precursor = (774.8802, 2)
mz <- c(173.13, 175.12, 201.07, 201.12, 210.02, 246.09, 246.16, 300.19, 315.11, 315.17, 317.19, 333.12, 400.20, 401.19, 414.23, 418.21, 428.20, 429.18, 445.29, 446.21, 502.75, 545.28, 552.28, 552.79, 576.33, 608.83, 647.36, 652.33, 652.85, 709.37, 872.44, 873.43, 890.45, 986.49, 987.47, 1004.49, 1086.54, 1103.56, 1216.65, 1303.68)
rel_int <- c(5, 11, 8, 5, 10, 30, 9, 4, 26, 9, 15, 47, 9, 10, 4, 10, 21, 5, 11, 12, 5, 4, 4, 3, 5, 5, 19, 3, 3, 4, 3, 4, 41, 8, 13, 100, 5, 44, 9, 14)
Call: MNSLVNNQ[+0.9840]AMKAAR (low); or MNSLVNN[+0.9840]QAMKAAR (low)
Too few site-determining ions to place the modification firmly.
Neutral mass: 1547.746 Da
Ions assigned (first sequence): y9 = 1004.49 | b3 = 333.12 | y10 = 1103.56 | y8 = 890.45 | b2 = 246.09 | b3-H2O = 315.11 | b4-H2O = 428.20 | y6 = 647.36 | y3 = 317.19 | y12 = 1303.68 | y9-NH3 = 987.47 | b4 = 446.21 | y1 = 175.12 | y4 = 445.29 | a4 = 418.21 | y2 = 246.16 | internal NSL = 315.17 | y11 = 1216.65 | internal SL-CO = 173.13 | b4-NH3 = 429.18 | internal SL = 201.12 | y10-NH3 = 1086.54 | y11(2+) = 608.83 | y9(2+) = 502.75 | y5 = 576.33 | internal NSLV = 414.23 | y8-NH3 = 873.43 | internal SLV = 300.19 | y13(2+) = 709.37 | b5 = 545.28 | y10(2+) = 552.28 | y12(2+) = 652.33

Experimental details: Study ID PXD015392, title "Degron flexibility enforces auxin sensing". The sample analysed here came from Arabidopsis thaliana. Protein digestion was performed with trypsin. MS instrument: Q Exactive Plus.